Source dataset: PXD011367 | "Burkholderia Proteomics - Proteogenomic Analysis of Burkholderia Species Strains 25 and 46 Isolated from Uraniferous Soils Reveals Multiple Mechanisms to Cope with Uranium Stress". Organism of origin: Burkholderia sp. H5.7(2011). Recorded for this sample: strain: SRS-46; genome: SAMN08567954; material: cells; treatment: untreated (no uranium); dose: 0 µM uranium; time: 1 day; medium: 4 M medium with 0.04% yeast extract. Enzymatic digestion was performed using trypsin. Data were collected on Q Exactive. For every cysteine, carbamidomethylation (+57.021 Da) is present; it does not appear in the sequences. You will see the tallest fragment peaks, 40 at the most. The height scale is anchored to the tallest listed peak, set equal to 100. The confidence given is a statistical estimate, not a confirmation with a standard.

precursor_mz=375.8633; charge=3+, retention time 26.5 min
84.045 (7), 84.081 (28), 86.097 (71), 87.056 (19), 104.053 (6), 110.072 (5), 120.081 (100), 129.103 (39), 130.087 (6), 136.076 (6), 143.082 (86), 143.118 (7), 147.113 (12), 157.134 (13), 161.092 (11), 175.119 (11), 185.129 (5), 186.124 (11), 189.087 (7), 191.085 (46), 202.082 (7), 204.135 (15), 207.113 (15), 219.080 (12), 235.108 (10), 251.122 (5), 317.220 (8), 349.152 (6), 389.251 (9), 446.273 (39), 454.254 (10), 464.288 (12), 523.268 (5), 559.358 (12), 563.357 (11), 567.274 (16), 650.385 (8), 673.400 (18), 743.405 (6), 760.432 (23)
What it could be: {"SMFSNLGGGKK": "confident, 98%"}
Calculated mass: 1124.5648 Da
Error: +2.9 ppm
Intensity explained: 68%
Bonds covered: 7 of 10
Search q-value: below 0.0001
Measured neutral mass: 1124.568 Da
Peak annotations: 84.08 (immonium K-NH3); 86.10 (immonium L/I); 87.06 (immonium N); 104.05 (immonium M); 120.08 (immonium F); 129.10 (y1-H2O); 130.09 (y1-NH3); 147.11 (y1); 186.12 (internal GK); 191.09 (a2); 202.08 (internal SN); 207.11 (internal FS-CO); 219.08 (b2); 235.11 (internal FS); 349.15 (internal FSN); 389.25 (y4); 446.27 (y5); 454.25 (y9²⁺); 559.36 (y6); 673.40 (y7); 743.41 (y8-NH3); 760.43 (y8)